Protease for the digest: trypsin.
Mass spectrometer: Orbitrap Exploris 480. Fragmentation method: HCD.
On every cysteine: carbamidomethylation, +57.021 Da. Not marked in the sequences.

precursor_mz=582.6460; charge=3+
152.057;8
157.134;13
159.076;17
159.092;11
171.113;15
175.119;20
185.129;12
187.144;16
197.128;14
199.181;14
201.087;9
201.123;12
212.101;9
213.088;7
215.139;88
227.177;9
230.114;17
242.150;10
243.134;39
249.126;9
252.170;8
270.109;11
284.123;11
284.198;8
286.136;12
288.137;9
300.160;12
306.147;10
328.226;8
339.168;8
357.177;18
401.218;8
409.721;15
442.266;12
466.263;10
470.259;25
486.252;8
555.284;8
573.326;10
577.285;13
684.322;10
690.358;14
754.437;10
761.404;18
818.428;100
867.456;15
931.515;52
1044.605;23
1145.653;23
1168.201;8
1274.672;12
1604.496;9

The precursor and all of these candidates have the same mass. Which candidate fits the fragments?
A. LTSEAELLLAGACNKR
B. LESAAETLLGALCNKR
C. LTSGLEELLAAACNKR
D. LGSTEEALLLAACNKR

B.

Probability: 0.99
Peak annotations:
175.12: y(1)
577.29: y(4)
690.36: y(5)
761.40: y(6)
818.43: y(7)
409.72: y(7)++
931.52: y(8)
466.26: y(8)++
1044.61: y(9)
1145.65: y(10)
573.33: y(10)++
1274.67: y(11)
243.13: b(2)
684.32: b(7)-H2O
215.14: a(2)
157.13: int(AL-CO)
159.08: int(SA)
171.11: int(LG)
185.13: int(AL)
199.18: int(LL-CO)
201.09: int(AE)
212.10: int(SAA-H2O)
227.18: int(LL)
230.11: int(SAA)
242.15: int(LGA)
284.20: int(LLG)
328.23: int(TLL)